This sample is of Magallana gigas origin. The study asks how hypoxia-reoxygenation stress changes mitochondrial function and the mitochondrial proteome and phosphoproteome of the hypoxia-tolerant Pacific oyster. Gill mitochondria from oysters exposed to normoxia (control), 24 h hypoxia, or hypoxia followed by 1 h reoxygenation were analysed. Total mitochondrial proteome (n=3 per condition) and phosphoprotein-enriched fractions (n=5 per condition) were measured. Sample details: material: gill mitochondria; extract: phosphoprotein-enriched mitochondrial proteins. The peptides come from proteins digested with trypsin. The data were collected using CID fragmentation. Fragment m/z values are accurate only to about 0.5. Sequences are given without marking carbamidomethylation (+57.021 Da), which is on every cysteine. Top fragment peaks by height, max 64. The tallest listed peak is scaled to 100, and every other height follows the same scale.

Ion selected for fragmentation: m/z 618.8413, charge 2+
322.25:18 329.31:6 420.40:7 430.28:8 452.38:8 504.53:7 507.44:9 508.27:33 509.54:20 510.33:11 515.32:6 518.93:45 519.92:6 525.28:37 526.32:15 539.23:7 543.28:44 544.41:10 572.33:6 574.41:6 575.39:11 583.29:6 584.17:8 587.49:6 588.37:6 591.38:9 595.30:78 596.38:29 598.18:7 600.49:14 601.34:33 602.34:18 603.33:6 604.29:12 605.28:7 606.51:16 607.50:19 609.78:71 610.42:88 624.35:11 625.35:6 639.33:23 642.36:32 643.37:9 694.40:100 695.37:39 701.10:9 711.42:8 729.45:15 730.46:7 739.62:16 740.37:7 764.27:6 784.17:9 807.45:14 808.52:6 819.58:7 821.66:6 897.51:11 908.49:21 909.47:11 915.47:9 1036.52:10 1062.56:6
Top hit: SLQTLVSWFR (confidence 99%)
PTMs: none | Formula: C58H89N15O15 | Calculated mass: 1235.6663 Da | Error: +1.4 ppm | Intensity explained: 61%
Peaks accounted for:
322.25 18 y2
329.31 6 b3
420.40 7 ?
430.28 8 b4
452.38 8 ?
504.53 7 ?
507.44 9 ?
508.27 33 y3
509.54 20 ?
510.33 11 ?
515.32 6 a5
518.93 45 y8^2+
519.92 6 ?
525.28 37 b5-H2O
526.32 15 ?
539.23 7 ?
543.28 44 b5
544.41 10 b5 isotope
572.33 6 ?
574.41 6 ?
575.39 11 y9^2+
583.29 6 ?
584.17 8 ?
587.49 6 ?
588.37 6 ?
591.38 9 ?
595.30 78 y4
596.38 29 y4 isotope
598.18 7 ?
600.49 14 ?
601.34 33 ?
602.34 18 ?
603.33 6 ?
604.29 12 ?
605.28 7 ?
606.51 16 ?
607.50 19 ?
609.78 71 precursor-H2O^2+
610.42 88 ?
624.35 11 b6-H2O
625.35 6 ?
639.33 23 ?
642.36 32 b6
643.37 9 b6 isotope
694.40 100 y5
695.37 39 y5 isotope
701.10 9 ?
711.42 8 b7-H2O
729.45 15 b7
730.46 7 b7 isotope
739.62 16 ?
740.37 7 ?
764.27 6 ?
784.17 9 ?
807.45 14 y6
808.52 6 y6 isotope
819.58 7 ?
821.66 6 ?
897.51 11 b8-H2O
908.49 21 y7
909.47 11 y7 isotope
915.47 9 b8
1036.52 10 y8
1062.56 6 b9